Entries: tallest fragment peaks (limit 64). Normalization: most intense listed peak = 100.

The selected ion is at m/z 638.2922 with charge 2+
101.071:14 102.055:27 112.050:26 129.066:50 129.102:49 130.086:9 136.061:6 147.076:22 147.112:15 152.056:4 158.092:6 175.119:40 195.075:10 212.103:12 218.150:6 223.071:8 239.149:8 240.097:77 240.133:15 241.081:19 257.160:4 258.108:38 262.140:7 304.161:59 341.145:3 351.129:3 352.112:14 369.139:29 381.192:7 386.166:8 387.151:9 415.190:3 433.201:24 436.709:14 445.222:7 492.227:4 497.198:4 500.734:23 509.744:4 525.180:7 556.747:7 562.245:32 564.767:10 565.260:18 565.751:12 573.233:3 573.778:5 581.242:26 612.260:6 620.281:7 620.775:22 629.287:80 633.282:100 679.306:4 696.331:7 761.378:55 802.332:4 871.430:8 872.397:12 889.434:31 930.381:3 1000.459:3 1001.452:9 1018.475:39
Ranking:
1) EQEQKAEEER (near certain, 99%)
Modified residues: none; Formula: C50H82N16O23; Calculated mass: 1274.5739 Da; Explained intensity: 68%; Cleavages seen: 9 of 9; Protein: Spliceosome-associated protein CWC15 homolog (CWC15, Q9P013); Location: 148-157; Species: Homo sapiens; Precursor neutral mass: 1274.570 Da
Peak identities: imm. Q 101.071 | a1 102.055 | y1-NH3 158.092 | y1 175.119 | b2-H2O 240.097 | b2-NH3 241.081 | int(QK) 257.160 | b2 258.108 | y2 304.161 | b3-H2O 369.139 | y6++ 381.192 | int(QEQ) 386.166 | b3 387.151 | y3-H2O 415.190 | y3 433.201 | y7-NH3++ 436.709 | y7++ 445.222 | b4-H2O 497.198 | y8-H2O++ 500.734 | y8++ 509.744 | y4 562.245 | y9-H2O++ 564.767 | y9-NH3++ 565.260 | y9++ 573.778 | prec-H2O++ 629.287 | y5 633.282 | b6-H2O 696.331 | y6 761.378 | y7-H2O 871.430 | y7 889.434 | y8-H2O 1000.459 | y8-NH3 1001.452 | y8 1018.475

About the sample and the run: The biological source of the sample is Homo sapiens. Recorded for this sample: run type: fraction series; strain: MHCC97H; material: cells; health: hepatocellular carcinoma; method: Q Exactive, data-dependent LC-MS/MS. Acquired with HCD fragmentation.